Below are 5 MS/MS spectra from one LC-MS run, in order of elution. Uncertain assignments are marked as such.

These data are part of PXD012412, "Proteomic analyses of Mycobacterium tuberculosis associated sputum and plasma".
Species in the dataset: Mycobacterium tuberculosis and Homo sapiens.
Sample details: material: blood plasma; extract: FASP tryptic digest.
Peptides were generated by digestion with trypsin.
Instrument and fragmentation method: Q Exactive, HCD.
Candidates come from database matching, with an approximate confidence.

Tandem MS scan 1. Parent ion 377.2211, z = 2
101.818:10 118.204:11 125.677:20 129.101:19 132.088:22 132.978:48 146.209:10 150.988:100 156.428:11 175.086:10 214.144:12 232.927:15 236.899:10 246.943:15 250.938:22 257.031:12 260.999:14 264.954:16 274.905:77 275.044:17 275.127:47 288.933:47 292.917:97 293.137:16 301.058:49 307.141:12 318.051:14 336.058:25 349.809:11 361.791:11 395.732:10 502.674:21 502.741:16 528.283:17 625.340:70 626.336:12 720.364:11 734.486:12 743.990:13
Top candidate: KPGQAPR (prob. 0.55) or none of these (prob. 0.45)
Marked peaks: 528.28 is y(5); 625.34 is y(6)

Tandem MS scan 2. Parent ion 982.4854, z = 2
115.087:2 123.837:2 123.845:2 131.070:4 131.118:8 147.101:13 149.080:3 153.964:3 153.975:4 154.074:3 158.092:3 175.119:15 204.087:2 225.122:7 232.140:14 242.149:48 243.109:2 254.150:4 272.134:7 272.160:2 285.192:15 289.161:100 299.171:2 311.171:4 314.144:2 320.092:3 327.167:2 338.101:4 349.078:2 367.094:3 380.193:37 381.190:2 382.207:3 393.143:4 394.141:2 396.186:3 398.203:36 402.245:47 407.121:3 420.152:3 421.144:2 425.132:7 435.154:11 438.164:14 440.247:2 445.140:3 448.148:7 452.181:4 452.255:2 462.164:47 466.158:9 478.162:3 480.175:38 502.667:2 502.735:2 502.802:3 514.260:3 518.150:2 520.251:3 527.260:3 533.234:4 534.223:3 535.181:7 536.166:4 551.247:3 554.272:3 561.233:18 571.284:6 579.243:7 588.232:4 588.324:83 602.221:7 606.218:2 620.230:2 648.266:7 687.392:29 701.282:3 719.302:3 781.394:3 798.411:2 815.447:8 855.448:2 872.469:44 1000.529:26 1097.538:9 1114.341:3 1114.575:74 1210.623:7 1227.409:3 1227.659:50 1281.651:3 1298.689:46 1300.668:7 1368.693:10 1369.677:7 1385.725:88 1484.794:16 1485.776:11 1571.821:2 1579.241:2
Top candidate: IQC[+47.9847]SVSALNQGQVWIGGR (prob. 0.90)
Modified residues: trioxidation on C3
Monoisotopic mass: 1962.9582 Da
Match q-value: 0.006
Marked peaks: 158.09 is y(1)-NH3; 175.12 is y(1); 225.12 is b(2)-NH3; 232.14 is y(2); 242.15 is b(2); 243.11 is internal NQ; 254.15 is internal SAL-H2O; 272.13 is y(3)-NH3; 272.16 is internal SAL; 289.16 is y(3); 299.17 is internal ALN; 314.14 is internal QGQ; 320.09 is internal C[+47.9847]SV-H2O; 338.10 is internal C[+47.9847]SV; 349.08 is internal QC[+47.9847]S-H2O; 367.09 is internal QC[+47.9847]S; 393.14 is b(3); 402.25 is y(4); 425.13 is internal C[+47.9847]SVS; 452.18 is a(4); 462.16 is b(4)-H2O; 466.16 is internal QC[+47.9847]SV; 480.18 is b(4); 551.25 is a(5); 561.23 is b(5)-H2O; 579.24 is b(5); 588.32 is y(5); 648.27 is b(6)-H2O; 687.39 is y(6); 719.30 is b(7)-H2O; 815.45 is y(7); 855.45 is y(8)-NH3; 872.47 is y(8); 1000.53 is y(9); 1097.54 is y(10)-NH3; 1114.58 is y(10); 1210.62 is y(11)-NH3; 1227.66 is y(11); 1298.69 is y(12); 1368.69 is y(13)-NH3; 1385.73 is y(13); 1484.79 is y(14); 1571.82 is y(15)

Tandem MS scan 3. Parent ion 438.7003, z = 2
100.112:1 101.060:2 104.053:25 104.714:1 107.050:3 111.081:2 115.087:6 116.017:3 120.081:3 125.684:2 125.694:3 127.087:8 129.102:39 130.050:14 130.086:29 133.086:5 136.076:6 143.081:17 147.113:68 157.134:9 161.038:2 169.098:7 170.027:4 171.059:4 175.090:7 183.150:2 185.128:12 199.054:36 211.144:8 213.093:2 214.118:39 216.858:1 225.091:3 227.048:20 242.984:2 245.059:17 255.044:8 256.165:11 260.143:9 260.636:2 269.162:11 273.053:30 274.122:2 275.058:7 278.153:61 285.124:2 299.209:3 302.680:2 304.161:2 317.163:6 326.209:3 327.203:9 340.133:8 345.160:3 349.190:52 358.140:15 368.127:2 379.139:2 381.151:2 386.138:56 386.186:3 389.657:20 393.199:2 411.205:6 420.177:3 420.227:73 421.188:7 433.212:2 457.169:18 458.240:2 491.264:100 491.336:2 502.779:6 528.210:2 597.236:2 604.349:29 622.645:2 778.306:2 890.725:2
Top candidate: C[+39.9949]ELAAAMK (prob. 0.75) or none of these (prob. 0.25)
Marked peaks: 104.05 is imm. M; 115.09 is internal AA-CO; 116.02 is a(1); 129.10 is y(1)-H2O; 130.09 is y(1)-NH3; 143.08 is internal AA; 147.11 is y(1); 157.13 is internal LA-CO; 185.13 is internal LA; 214.12 is internal AAA; 245.06 is a(2); 255.04 is b(2)-H2O; 256.17 is internal LAA; 260.14 is y(2)-H2O; 273.05 is b(2); 274.12 is internal AAM; 278.15 is y(2); 302.68 is y(6)++; 327.20 is internal LAAA; 345.16 is internal AAAM; 349.19 is y(3); 358.14 is a(3); 368.13 is b(3)-H2O; 386.14 is b(3); 420.23 is y(4); 457.17 is b(4); 491.26 is y(5); 528.21 is b(5); 604.35 is y(6)

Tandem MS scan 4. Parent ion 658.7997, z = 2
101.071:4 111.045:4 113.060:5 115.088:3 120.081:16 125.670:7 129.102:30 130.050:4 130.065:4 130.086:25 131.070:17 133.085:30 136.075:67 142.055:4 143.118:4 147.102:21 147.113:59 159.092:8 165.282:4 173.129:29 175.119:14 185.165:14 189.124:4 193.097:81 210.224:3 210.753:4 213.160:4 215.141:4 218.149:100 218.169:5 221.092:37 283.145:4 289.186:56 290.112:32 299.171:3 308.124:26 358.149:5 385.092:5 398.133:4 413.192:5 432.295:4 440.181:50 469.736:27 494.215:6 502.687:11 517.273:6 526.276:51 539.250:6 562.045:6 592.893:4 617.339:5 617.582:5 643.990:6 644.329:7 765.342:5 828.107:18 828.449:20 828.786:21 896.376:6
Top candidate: GYSLGNWVC[+47.9847]AAK (prob. 0.90)
Modified residues: trioxidation on C9
Monoisotopic mass: 1315.5867 Da
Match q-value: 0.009
Marked peaks: 129.10 is y(1)-H2O; 130.09 is y(1)-NH3; 136.08 is imm. Y; 147.11 is y(1); 159.09 is imm. W; 193.10 is a(2); 218.15 is y(2); 221.09 is b(2); 289.19 is y(3); 290.11 is b(3)-H2O; 308.12 is b(3); 358.15 is internal GNW; 440.18 is y(4); 539.25 is y(5)

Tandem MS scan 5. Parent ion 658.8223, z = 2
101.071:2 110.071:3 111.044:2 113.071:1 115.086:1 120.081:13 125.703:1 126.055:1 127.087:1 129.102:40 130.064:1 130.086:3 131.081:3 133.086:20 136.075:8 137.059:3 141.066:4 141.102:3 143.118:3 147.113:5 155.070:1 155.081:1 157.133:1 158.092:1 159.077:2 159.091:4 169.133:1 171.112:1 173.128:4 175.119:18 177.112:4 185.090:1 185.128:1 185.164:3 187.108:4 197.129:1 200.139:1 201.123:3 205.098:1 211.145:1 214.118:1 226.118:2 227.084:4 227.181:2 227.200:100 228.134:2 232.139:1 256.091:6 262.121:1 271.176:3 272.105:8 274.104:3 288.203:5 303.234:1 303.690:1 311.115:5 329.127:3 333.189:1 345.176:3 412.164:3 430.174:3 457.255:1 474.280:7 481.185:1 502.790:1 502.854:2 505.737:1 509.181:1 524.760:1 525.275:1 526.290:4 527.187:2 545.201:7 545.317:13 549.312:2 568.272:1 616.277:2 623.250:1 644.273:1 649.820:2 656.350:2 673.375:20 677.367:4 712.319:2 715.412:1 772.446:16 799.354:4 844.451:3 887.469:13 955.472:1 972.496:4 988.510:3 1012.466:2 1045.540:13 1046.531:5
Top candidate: C[+39.9949]KGTDVQAWIR (prob. 0.75) or none of these (prob. 0.25)
Marked peaks: 101.07 is imm. Q; 158.09 is y(1)-NH3; 159.09 is imm. W; 175.12 is y(1); 256.09 is internal GTD-H2O; 271.18 is y(2)-NH3; 272.11 is b(2); 274.10 is internal GTD; 288.20 is y(2); 311.12 is b(3)-H2O; 329.13 is b(3); 412.16 is b(4)-H2O; 430.17 is b(4); 457.26 is y(3)-NH3; 474.28 is y(3); 527.19 is b(5)-H2O; 545.20 is b(5); 545.32 is y(4); 616.28 is a(6); 644.27 is b(6); 649.82 is parent-H2O++; 656.35 is y(5)-NH3; 673.38 is y(5); 772.45 is y(6); 887.47 is y(7); 988.51 is y(8); 1045.54 is y(9)